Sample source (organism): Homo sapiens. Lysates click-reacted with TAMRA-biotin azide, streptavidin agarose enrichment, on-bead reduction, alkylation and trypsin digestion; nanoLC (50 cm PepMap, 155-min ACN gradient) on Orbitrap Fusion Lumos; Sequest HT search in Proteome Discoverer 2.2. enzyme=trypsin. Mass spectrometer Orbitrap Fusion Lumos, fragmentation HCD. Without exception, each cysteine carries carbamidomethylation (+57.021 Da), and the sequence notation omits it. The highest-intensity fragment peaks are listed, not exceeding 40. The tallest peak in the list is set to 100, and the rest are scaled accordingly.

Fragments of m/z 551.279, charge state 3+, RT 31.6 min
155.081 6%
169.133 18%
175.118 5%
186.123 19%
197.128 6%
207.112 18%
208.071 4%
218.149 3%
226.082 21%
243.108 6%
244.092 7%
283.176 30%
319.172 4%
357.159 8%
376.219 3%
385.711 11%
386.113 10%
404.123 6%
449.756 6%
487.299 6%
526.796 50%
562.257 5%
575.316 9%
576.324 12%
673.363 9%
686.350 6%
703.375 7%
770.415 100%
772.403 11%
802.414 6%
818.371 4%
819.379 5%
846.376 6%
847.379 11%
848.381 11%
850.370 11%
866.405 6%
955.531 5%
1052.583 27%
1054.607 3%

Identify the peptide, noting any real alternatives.
ENCPVPGKPGEAVAAR, probability 0.99

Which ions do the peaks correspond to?
155.081: int. PG, 169.133: int. PV-CO, 175.118: y(1)+, 186.123: int. GK, 197.128: int. PV, 226.082: b(2)-H2O+, 244.092: b(2)+, 283.176: int. PGK, 357.159: int. CPV, 385.711: y(8)++, 386.113: b(3)-H2O+, 404.123: b(3)+, 449.756: y(9)++, 487.299: y(5)+, 526.796: y(11)++, 576.324: y(12)++, 673.363: y(7)+, 770.415: y(8)+, 955.531: y(10)+, 1052.583: y(11)+

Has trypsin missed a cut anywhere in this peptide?
No missed sites.

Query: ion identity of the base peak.
That's y(8)+ at m/z 770.415, in other words the last 8 residues (PGEAVAAR), charge 1+.